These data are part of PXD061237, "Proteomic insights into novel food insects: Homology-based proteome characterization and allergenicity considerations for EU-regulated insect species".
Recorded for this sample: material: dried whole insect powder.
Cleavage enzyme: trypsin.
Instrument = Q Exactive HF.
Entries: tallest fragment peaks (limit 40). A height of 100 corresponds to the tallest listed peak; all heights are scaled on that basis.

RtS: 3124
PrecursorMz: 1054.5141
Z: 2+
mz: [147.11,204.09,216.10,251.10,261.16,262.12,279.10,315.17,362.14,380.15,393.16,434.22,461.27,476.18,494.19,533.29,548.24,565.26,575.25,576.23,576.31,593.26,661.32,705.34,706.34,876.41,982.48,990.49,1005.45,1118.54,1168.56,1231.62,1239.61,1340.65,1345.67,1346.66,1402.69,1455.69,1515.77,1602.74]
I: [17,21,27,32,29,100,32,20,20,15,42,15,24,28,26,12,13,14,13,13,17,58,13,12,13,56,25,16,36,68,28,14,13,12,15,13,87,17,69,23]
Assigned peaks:
- 147.11: y1 +K
- 261.16: y2 +N
- 461.27: y4 +SI
- 705.34: y6 +ED
- 876.41: y8 +GN
- 1005.45: y9 +E
- 1118.54: y10 +L
- 1231.62: y11 +I
- 1345.67: y12 +N
- 1402.69: y13 +G
- 1515.77: y14 +L
- 279.10: b2 +DY
- 380.15: b3 +T
- 494.19: b4 +N
- 593.26: b5 +V
- 706.34: b6 +L
- 990.49: b9 +GNI
- 362.14: b3-18
- 476.18: b4-18
- 575.25: b5-18
- 576.23: b5-17
- 251.10: a2
- 565.26: a5
- 216.10: internal TN
- 315.17: internal TNV
Candidates, best first:
1. DYTNVLGNILEGNEDSINK: 99%
Modified residues: none | Chemical formula: C89H142N24O35 | Monoisotopic mass: 2107.0069 Da | Mass error: +3.2 ppm | Backbone bonds with an ion: 14 of 18 | Protein: Hexamerin-like protein 2 (E0WBM7)